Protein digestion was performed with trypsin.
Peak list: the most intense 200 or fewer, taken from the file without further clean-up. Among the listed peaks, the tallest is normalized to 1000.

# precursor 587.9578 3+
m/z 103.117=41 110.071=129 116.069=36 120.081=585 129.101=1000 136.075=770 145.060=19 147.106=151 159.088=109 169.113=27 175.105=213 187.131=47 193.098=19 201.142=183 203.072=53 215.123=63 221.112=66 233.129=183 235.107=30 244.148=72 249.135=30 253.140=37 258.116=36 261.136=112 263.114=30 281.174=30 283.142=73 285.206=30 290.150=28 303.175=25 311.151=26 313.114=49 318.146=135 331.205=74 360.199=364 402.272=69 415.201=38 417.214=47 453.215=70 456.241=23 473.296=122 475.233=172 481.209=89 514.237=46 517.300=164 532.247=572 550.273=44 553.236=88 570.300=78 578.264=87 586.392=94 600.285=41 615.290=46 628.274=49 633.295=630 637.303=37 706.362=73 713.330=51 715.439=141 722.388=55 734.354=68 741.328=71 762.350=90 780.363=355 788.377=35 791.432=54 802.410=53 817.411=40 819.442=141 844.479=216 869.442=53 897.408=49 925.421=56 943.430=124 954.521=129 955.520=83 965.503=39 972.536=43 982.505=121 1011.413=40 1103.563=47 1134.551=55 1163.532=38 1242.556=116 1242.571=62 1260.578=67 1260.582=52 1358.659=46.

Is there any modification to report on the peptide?
No, there is none to report.

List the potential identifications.
LKPYPGYYFTGDGAGR [99%]

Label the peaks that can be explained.
303.18 y3
360.20 y4
475.23 y5
532.25 y6
633.30 y7
780.36 y8
943.43 y9
1260.58 y12
819.44 b7
982.51 b8
514.24 y6-H2O
258.12 y6-NH3++
615.29 y7-H2O
762.35 y8-H2O
925.42 y9-H2O
1242.56 y12-H2O
802.41 b7-NH3
318.15 internal YPG
415.20 internal PYPG
481.21 internal YPGY
578.26 internal PYPGY
628.27 internal PGYYF
741.33 internal PYPGYY
120.08 immonium F
136.08 immonium Y

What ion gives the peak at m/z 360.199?
m/z 360.199, ion y4, the last 4 residues (GAGR), charge 1+.

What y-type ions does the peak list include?
y3, y4, y5, y6, y7, y8, y9 and y12.

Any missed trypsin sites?
Zero missed sites.

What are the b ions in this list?
b7 and b8.